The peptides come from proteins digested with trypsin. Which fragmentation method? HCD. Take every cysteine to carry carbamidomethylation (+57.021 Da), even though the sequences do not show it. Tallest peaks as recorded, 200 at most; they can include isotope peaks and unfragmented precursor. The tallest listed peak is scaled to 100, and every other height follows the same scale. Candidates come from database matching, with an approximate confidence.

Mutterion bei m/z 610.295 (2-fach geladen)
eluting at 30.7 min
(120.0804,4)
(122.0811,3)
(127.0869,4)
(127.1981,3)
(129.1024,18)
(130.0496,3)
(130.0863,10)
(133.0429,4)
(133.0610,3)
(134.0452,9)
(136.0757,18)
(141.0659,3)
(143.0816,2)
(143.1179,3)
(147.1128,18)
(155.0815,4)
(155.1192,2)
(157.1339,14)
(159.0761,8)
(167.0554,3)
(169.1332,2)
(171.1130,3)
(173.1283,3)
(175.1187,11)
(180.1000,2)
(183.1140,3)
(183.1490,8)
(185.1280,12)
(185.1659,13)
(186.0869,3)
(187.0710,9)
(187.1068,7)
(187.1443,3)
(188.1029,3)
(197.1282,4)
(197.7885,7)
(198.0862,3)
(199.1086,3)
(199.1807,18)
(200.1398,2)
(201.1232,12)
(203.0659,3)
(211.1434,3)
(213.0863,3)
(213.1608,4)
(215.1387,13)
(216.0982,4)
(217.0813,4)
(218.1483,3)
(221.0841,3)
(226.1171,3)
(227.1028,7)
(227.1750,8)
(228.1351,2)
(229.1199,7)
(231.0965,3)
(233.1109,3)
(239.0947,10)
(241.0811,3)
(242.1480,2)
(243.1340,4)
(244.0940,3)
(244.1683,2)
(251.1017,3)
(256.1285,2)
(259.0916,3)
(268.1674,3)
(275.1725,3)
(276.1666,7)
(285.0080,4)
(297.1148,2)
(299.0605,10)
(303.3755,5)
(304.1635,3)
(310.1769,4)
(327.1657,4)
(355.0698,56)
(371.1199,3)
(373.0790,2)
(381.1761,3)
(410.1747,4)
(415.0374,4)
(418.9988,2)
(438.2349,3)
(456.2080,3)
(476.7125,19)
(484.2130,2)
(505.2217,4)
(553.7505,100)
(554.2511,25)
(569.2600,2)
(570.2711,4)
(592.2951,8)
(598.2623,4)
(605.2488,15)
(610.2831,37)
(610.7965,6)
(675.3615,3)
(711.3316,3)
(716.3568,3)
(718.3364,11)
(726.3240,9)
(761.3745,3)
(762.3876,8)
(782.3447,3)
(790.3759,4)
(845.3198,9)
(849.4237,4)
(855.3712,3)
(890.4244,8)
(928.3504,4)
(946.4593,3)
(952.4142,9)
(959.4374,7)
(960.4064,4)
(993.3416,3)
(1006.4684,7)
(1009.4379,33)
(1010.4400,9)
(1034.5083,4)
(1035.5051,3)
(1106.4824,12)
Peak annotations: y1-H2O at 129.10, y1-NH3 at 130.09, immonium C(cam) at 133.04, immonium Y at 136.08, y1 at 147.11, a2 at 183.15, y2-H2O at 200.14, y2-NH3 at 201.12, b2 at 211.14, y2 at 218.15, b3 at 268.17, y3 at 275.17, internal PGPE at 381.18, y4 at 438.23, y8^2 at 476.71, y9^2 at 505.22, y10^2 at 553.75, y10^2 M+1 at 554.25, y5 at 598.26, y6 at 726.32, b7 at 782.34, y7 at 855.37, y8 at 952.41, y9 at 1009.44, y9 M+1 at 1010.44, y10 at 1106.48
Best hit: IPGPEQCYGAK
Match probability: 0.99
Elemental formula: C53H82N14O17S
Theoretical neutral mass: 1218.5703 Da
Intensity explained: 38%
Bonds covered: 10 of 10
Observed mass: 1218.575 Da
Order taken from the database: none